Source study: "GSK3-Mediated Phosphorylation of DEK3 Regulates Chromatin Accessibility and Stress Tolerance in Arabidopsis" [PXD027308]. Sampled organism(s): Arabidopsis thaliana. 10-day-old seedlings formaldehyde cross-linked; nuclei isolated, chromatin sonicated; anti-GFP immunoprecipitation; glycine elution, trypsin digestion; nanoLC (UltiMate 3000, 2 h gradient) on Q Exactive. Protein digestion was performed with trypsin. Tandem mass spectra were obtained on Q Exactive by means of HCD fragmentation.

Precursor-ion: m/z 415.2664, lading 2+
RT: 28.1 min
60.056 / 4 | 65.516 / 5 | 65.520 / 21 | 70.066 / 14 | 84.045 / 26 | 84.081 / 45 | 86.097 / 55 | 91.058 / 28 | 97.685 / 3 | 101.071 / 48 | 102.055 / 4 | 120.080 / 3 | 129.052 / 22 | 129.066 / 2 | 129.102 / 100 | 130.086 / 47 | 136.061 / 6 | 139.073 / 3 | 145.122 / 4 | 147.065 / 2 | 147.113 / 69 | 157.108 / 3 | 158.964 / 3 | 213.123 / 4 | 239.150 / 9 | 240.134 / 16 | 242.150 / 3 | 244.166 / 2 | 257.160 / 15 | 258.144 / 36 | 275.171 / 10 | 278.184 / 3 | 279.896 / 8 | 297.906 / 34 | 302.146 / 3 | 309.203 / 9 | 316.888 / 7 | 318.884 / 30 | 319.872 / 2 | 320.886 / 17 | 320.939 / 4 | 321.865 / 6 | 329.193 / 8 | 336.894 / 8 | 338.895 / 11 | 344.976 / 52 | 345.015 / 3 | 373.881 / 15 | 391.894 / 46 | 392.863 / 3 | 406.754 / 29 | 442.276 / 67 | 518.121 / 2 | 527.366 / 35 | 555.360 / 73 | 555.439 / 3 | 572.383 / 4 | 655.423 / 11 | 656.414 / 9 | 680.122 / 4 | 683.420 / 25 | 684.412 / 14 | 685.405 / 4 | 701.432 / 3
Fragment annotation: 84.045 [immonium Q-NH3], 84.081 [immonium K-NH3], 86.097 [immonium L/I], 101.071 [immonium Q], 129.102 [y1-H2O], 130.086 [y1-NH3], 147.113 [y1], 257.160 [y2-H2O], 258.144 [y2-NH3], 275.171 [y2], 278.184 [b5^2+], 329.193 [b3], 406.754 [parent-NH3^2+], 442.276 [b4], 527.366 [a5], 555.360 [b5], 655.423 [a6], 683.420 [b6]
ID: RTALLQK
Probability correct: 0.95
Runners-up: none close
PTMs: none | Chemical formula: C36H68N12O10 | Monoisotopic mass: 828.5181 Da | Precursor mass error: +0.1 ppm | Intensity explained: 60% | Bonds covered: 4 of 6 | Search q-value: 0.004 | Residues whose order the peaks leave open: R1-A3